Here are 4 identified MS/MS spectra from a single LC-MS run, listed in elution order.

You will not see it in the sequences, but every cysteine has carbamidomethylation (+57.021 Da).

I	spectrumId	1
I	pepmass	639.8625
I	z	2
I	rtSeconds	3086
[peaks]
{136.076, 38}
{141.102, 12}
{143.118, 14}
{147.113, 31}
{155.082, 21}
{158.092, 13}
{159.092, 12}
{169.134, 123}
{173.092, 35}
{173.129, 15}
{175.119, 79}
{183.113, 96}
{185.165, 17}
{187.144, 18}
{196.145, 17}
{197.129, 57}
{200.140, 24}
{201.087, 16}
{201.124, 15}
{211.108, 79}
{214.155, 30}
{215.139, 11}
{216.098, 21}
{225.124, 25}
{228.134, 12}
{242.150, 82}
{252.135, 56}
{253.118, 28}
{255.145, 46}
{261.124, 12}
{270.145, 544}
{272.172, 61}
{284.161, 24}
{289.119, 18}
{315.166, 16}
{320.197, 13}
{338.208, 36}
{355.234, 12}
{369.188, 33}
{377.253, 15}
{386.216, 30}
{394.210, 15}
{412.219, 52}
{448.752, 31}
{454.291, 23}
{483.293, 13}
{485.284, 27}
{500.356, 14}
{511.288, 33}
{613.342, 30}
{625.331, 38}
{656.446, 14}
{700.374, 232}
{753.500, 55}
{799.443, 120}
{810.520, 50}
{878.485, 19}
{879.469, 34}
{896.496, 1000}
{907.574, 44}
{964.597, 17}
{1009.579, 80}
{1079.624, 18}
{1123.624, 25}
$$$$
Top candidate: (+42.01)-LNIPVSQVNPR (99%)
Measured neutral mass: 1277.710 Da
Marked peaks:
y8: 896.50
b2: 270.15
y6: 700.37
internal-PV-CO: 169.13
y7: 799.44
a2: 242.15
y9: 1009.58
y1: 175.12
y2: 272.17
internal-PV: 197.13
b2-H2O: 252.14
internal-PVSQ: 412.22
y2-NH3: 255.15
internal-PVSQVN: 625.33
y8-NH3: 879.47
internal-PVSQV: 511.29
y3-NH3: 369.19
y8 2+: 448.75
y5: 613.34
y3: 386.22
b2-NH3: 253.12
y4: 485.28
y10: 1123.62
internal-NI-CO: 200.14
internal-PVS: 284.16
internal-SQ: 216.10
y8-H2O: 878.49
internal-VSQ: 315.17
y1-NH3: 158.09
a3: 355.23
internal-NI: 228.13

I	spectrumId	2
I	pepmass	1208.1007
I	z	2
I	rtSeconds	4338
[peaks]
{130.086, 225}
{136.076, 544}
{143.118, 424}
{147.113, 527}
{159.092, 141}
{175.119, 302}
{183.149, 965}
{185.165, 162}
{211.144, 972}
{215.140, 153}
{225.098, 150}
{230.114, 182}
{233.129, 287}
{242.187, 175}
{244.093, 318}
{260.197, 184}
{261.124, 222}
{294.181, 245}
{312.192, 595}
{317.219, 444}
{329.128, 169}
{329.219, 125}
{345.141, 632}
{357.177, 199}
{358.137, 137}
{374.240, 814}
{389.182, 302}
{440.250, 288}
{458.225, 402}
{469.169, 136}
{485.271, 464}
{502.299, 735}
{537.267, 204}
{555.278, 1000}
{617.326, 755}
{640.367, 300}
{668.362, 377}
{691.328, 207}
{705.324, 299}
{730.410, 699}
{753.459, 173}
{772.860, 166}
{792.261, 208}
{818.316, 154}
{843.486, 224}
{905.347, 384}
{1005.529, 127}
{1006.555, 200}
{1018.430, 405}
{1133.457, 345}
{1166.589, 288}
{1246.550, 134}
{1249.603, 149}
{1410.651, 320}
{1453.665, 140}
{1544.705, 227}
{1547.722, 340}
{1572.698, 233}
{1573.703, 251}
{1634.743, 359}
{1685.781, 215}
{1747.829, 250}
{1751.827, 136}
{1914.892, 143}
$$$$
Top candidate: PLTQDLLSHEDCYILDQGGLK (99%)
Measured neutral mass: 2414.187 Da
Marked peaks:
b5: 555.28
b2: 211.14
a2: 183.15
y4: 374.24
y6: 617.33
y5: 502.30
y7: 730.41
internal-TQD: 345.14
b3: 312.19
Y immonium: 136.08
y1: 147.11
y5-NH3: 485.27
y3: 317.22
internal-LTQD: 458.23
b6: 668.36
y14: 1634.74
y13: 1547.72
y12: 1410.65
internal-QD: 244.09
a6: 640.37
b12 2+: 705.32
b4: 440.25
y10: 1166.59
b13 isotope: 1573.70
y15: 1747.83
b3-H2O: 294.18
b13: 1572.70
a13: 1544.71
y1-NH3: 130.09
y8: 843.49
b14: 1685.78
b5-H2O: 537.27
y9: 1006.56
internal-QDL: 357.18
y2: 260.20
internal-TQ: 230.11
y2-H2O: 242.19
internal-LT: 215.14
internal-SH: 225.10
b11: 1249.60
internal-DQGG: 358.14
internal-SHED: 469.17
b9: 1005.53

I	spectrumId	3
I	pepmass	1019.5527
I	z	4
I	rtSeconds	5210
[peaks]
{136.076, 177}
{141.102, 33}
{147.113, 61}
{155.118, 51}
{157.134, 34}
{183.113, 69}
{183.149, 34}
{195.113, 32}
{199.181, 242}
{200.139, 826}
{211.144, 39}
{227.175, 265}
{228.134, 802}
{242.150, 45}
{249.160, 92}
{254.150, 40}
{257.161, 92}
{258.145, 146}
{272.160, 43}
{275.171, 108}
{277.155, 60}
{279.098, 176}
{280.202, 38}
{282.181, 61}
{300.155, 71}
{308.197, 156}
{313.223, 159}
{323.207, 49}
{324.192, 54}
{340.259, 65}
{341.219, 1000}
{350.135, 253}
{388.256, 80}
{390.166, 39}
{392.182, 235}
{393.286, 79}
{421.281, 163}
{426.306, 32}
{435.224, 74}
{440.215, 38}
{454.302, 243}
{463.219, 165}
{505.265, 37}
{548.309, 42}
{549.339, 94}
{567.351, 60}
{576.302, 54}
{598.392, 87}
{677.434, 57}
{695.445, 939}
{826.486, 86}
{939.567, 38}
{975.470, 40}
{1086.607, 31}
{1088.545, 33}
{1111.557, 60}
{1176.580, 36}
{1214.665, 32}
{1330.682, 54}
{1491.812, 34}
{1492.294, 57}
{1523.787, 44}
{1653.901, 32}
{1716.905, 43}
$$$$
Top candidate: NLLILYDAIGTLADSVGHHLNKPEYIQM(+15.99)LMPPLIQK (90%)
Measured neutral mass: 4074.182 Da
Marked peaks:
b3: 341.22
y6: 695.45
a2: 200.14
b2: 228.13
internal-LL: 227.18
internal-YDA: 350.14
b4: 454.30
internal-LL-CO: 199.18
internal-LYD: 392.18
Y immonium: 136.08
internal-YD: 279.10
internal-LYDA: 463.22
internal-PPLI: 421.28
a3: 313.22
internal-PPL: 308.20
y2-NH3: 258.15
y2: 275.17
internal-PPLIQ: 549.34
internal-LY-CO: 249.16
y2-H2O: 257.16
y5: 598.39
y7: 826.49
y3: 388.26
internal-DAI: 300.16
internal-LLI: 340.26
y1: 147.11
internal-LY: 277.16
b3-NH3: 324.19
b3-H2O: 323.21
internal-IQ: 242.15
y27 2+: 1523.79
internal-IGT: 272.16
y14: 1716.91
internal-IGT-H2O: 254.15
internal-PEY: 390.17
internal-PL: 211.14
y8: 939.57
internal-ILYD: 505.27
internal-PL-CO: 183.15
a4: 426.31
y10: 1214.67
internal-PP: 195.11

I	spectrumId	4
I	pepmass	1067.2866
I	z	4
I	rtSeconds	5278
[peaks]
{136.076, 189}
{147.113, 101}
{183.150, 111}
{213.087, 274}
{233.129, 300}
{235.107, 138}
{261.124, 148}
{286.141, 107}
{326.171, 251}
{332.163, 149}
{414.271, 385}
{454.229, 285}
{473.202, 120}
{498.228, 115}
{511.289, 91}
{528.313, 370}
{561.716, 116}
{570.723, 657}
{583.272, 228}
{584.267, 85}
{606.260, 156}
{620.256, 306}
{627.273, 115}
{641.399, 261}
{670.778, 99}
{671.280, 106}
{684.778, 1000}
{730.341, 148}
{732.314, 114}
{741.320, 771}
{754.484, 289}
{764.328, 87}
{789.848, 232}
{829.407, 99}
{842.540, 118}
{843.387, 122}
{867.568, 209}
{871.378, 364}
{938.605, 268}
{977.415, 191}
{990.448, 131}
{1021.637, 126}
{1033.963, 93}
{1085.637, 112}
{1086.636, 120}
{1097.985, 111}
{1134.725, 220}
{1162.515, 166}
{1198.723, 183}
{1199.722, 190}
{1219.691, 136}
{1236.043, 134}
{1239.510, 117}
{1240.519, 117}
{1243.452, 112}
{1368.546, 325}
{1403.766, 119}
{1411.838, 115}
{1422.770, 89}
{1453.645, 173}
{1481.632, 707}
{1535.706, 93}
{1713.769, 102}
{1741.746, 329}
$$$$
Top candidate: REPDEHCSEVELPYPDLQEFVADVNVLM(+15.99)ALIINGPIK (99%)
Measured neutral mass: 4265.117 Da
Marked peaks:
b11 2+: 684.78
b12 2+: 741.32
b12: 1481.63
b9 2+: 570.72
y4: 414.27
y5: 528.31
b14 2+: 871.38
b14: 1741.75
b11: 1368.55
b10 2+: 620.26
internal-PY-CO: 233.13
y7: 754.48
internal-PDLQ: 454.23
internal-PD: 213.09
y9: 938.61
y6: 641.40
internal-PDL: 326.17
b13 2+: 789.85
internal-PDLQE: 583.27
y11-CH4SO: 1134.73
y8: 867.57
b16 2+: 977.42
y11 isotope: 1199.72
Y immonium: 136.08
y11: 1198.72
a12: 1453.65
b19 2+: 1162.52
internal-LM(+15.99)A: 332.16
internal-PDLQEF: 730.34
internal-PY: 261.12
b20 2+: 1236.04
b25 3+: 990.45
y10-CH4SO: 1021.64
internal-PYPD: 473.20
y10 isotope: 1086.64
b10 isotope: 1240.52
b10: 1239.51
b9-H2O 2+: 561.72
y13: 1411.84
b5: 627.27
b4: 498.23
y10: 1085.64
b18 2+: 1097.99
internal-VAD: 286.14
y1: 147.11
b17 2+: 1033.96
y5-NH3: 511.29
b6: 764.33

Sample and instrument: The analysed material came from Homo sapiens. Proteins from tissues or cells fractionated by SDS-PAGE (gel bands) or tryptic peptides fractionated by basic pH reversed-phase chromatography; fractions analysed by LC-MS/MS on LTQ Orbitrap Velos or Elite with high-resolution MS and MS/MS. Experimental condition: clinical group: histologically normal; time: fetal; material: gut; extract: SDS-PAGE gel protein fractionation; method: gel fractionation, LTQ Orbitrap Velos; fraction: 08. Digestion protease: trypsin. Fragmentation: HCD.